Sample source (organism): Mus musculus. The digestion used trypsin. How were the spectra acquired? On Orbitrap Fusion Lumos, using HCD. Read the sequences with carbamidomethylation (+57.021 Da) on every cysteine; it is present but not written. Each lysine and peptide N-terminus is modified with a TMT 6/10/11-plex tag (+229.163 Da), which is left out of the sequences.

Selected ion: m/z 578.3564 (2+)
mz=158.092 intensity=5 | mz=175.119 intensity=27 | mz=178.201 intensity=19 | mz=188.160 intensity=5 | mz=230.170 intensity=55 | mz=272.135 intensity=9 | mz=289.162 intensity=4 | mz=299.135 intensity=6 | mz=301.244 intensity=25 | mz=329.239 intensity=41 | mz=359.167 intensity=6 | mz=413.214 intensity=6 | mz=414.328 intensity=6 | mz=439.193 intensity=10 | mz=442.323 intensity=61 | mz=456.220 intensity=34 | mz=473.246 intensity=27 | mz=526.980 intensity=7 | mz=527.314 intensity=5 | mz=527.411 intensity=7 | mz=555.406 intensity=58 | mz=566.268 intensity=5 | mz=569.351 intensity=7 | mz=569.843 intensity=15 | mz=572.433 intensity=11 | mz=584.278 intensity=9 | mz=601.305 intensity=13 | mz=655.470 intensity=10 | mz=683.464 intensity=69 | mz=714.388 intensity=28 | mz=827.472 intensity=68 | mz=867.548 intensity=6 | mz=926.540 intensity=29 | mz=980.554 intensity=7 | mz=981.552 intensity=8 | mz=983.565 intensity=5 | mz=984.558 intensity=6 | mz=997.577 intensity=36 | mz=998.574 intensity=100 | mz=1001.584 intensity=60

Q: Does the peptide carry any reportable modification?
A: No, nothing to report.

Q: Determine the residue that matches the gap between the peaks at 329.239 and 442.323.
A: Spacing 113.084 -> leucine or isoleucine (L/I), residue mass 113.084.

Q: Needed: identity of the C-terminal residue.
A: R (arginine).

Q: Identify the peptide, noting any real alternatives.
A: VLIQPSNR
Confidence: high, 99%

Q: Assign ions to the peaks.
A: y1-NH3 = 158.09, y1 = 175.12, cleaved tag = 230.17, y2-NH3 = 272.14, y2 = 289.16, internal-PSN = 299.14, a1 = 301.24, b1 = 329.24, y3-NH3 = 359.17, a2 = 414.33, b2 = 442.32, y4-NH3 = 456.22, y4 = 473.25, a3 = 527.41, b3 = 555.41, precursor-H2O^2 = 569.35, precursor-NH3^2 = 569.84, y5-NH3 = 584.28, y5 = 601.31, a4 = 655.47, b4 = 683.46, y6 = 714.39, y7 = 827.47, b6 = 867.55

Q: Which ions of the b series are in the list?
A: b1, b2, b3, b4 and b6.

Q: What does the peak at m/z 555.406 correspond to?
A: The signal at m/z 555.406 is annotated b3: the first 3 residues (VLI), charge 1+.